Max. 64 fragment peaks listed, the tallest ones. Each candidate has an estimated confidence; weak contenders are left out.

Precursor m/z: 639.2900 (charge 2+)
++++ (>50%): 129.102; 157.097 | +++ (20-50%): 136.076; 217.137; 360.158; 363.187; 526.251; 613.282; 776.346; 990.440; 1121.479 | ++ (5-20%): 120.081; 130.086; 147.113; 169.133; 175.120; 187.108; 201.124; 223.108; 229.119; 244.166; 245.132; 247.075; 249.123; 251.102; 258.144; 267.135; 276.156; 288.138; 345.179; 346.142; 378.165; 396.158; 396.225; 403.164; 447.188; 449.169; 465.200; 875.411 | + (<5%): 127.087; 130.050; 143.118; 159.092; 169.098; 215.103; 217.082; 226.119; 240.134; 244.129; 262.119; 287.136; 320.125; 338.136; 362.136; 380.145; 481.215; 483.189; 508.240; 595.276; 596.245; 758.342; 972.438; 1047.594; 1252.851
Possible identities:
- [Carbamyl]-IMDVYSYSEK (prob. 0.99)
Modified residues: carbamylation on the N-terminus
Chemical formula: C56H84N12O20S
Protein's organism: Homo sapiens
Precursor neutral mass: 1276.565 Da
Fragment matches: y1 at 147.11, y2 at 276.16, y3 at 363.19, y4 at 526.25, y5 at 613.28, y6 at 776.35, y7 at 875.41, y8 at 990.44, y9 at 1121.48, b1 at 157.10, b2 at 288.14, b3 at 403.16, y1-NH3 at 130.09, y2-H2O at 258.14, y3-H2O at 345.18, y4-H2O at 508.24, y5-H2O at 595.28, y6-H2O at 758.34, y8-H2O at 972.44, a1 at 129.10, DV-CO internal at 187.11, DV internal at 215.10, SE internal at 217.08, YS-CO internal at 223.11, MD internal at 247.08, YS internal at 251.10, SYS-H2O internal at 320.13, SYS internal at 338.14, MDV internal at 346.14, YSE-H2O internal at 362.14, DVY internal at 378.17, YSE internal at 380.15, DVYS internal at 465.20, Imm-Y at 136.08

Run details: Sample: Homo sapiens. The sample: clinical group: histologically normal; time: adult; material: monocytes; extract: basic reversed-phase peptide fractionation; method: basic reversed-phase fractionation, LTQ Orbitrap Elite; fraction: 09. For these spectra the fragmentation method was HCD.